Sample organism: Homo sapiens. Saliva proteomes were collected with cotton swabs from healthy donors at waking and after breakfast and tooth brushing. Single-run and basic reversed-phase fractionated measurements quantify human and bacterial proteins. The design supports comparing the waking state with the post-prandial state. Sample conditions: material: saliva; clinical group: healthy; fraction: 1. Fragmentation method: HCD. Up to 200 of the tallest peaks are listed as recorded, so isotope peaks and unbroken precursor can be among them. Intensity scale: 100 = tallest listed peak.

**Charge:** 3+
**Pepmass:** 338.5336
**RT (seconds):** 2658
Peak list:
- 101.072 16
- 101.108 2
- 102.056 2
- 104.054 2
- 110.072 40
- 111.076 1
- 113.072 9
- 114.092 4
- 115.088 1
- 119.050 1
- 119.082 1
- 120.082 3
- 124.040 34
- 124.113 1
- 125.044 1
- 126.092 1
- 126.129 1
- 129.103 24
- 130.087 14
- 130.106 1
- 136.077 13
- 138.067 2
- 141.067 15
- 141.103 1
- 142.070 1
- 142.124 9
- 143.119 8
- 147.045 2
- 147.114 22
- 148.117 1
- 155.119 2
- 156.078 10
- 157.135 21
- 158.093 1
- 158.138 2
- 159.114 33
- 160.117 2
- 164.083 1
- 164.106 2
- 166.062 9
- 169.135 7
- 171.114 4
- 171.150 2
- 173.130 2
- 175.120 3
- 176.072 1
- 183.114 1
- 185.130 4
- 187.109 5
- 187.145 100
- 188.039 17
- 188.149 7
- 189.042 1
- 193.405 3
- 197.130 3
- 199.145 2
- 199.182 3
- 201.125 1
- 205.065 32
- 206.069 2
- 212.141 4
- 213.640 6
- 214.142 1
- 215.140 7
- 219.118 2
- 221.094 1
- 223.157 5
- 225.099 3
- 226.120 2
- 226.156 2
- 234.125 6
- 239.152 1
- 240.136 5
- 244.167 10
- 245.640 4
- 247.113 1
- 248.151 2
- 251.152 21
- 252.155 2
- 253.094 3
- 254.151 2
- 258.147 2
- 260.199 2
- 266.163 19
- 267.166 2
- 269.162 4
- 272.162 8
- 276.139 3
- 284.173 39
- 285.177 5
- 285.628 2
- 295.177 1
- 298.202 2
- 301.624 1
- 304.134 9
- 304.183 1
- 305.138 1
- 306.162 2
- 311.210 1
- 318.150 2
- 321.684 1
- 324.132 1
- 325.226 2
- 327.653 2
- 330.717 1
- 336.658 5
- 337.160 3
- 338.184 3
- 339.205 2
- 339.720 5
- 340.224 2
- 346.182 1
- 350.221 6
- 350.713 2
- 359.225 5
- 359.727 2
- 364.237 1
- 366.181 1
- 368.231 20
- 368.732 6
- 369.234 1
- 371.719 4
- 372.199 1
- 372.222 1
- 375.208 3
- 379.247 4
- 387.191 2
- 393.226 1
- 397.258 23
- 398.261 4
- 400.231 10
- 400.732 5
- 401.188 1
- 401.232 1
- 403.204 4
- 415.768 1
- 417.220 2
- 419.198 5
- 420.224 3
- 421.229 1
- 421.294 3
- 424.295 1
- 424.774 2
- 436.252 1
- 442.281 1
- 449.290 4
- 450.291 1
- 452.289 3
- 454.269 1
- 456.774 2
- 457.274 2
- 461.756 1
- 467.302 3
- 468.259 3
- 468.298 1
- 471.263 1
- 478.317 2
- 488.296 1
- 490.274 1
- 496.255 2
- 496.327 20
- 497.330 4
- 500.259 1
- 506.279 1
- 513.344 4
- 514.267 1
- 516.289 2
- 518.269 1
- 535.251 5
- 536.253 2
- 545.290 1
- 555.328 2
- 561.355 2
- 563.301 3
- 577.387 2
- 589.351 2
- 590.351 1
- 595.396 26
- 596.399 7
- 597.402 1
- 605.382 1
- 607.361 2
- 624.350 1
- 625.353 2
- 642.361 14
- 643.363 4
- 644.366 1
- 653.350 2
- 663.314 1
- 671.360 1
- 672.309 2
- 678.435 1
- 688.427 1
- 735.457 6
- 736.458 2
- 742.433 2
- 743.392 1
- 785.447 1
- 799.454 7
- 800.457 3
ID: TIGM[Oxidation]VVIHK
Match confidence: secure, 99%
Could also be: none close
PTMs: oxidation on M4 | Formula: C45H80N12O12S | Share of listed intensity explained: 50% | Backbone bonds with an ion: 8 of 8 | Precursor neutral mass: 1012.579 Da | Order not shown by the fragments: none
What each peak is:
immonium K 101.108
immonium M 104.054
immonium H 110.072
immonium H iso1 111.076
y1-H2O 129.103
y1-NH3 130.087
y1-H2O iso1 130.106
y1 147.114
y1 iso1 148.117
a2 187.145
a2 iso1 188.149
b2-H2O 197.130
b2 215.140
a3 244.167
y6^3 248.151
b3-H2O 254.151
y2-H2O 266.163
y2-H2O iso1 267.166
b3 272.162
y2 284.173
y2 iso1 285.177
y5^2 298.202
GM[Oxidation]V internal 304.134
GM[Oxidation]V internal iso1 305.138
IGM[Oxidation] internal 318.150
y6-CH4SO^2 339.720
y6-CH4SO^2 iso1 340.224
M[Oxidation]VV internal 346.182
VIH internal 350.221
y7-CH4SO^2 368.231
y7-CH4SO^2 iso1 368.732
y7-CH4SO^2 iso2 369.234
y6^2 371.719
y6^2 iso1 372.222
y3-H2O 379.247
y3 397.258
y3 iso1 398.261
y7^2 400.231
y7^2 iso1 400.732
b4-H2O 401.188
y7^2 iso2 401.232
GM[Oxidation]VV internal 403.204
IGM[Oxidation]V internal 417.220
b4 419.198
y8-CH4SO^2 424.774
VVIH internal 449.290
VVIH internal iso1 450.291
b5-CH4SO 454.269
y8^2 456.774
y4-H2O 478.317
a5 490.274
y4 496.327
y4 iso1 497.330
b5-H2O 500.259
b5 518.269
y5 595.396
y5 iso1 596.399
y5 iso2 597.402
y6-CH4SO 678.435
y7-CH4SO 735.457
y7-CH4SO iso1 736.458
y6 742.433
y7 799.454
y7 iso1 800.457